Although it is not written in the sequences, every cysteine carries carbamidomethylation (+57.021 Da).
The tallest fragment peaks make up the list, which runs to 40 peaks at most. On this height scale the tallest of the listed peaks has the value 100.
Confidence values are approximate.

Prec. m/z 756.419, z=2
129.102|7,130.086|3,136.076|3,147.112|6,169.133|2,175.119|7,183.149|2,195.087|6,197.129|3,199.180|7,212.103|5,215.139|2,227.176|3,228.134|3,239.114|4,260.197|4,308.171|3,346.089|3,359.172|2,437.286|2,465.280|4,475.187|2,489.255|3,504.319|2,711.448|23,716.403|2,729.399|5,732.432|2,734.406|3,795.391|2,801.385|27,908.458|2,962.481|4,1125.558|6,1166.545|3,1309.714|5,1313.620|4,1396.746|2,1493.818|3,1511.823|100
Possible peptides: {"GHLAATLDPLNIVR with a sodium ion in place of a proton (+21.982 Da) (unlocalised)": "40%"}
Fragment matches: 175.12 (y_1), 195.09 (b_2), 308.17 (b_3), 711.45 (y_6), 801.39 (b_8), 1125.56 (b_11), 1511.82 (prec)

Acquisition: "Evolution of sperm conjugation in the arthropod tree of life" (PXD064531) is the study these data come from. Experimental condition: organism: Cuerna striata; material: spermatostyles (pooled from several males); extract: SDS-PAGE gel slice, in-gel tryptic digest; fraction: gel slice 2. The proteins were cleaved with trypsin. MS used: Orbitrap Fusion Lumos.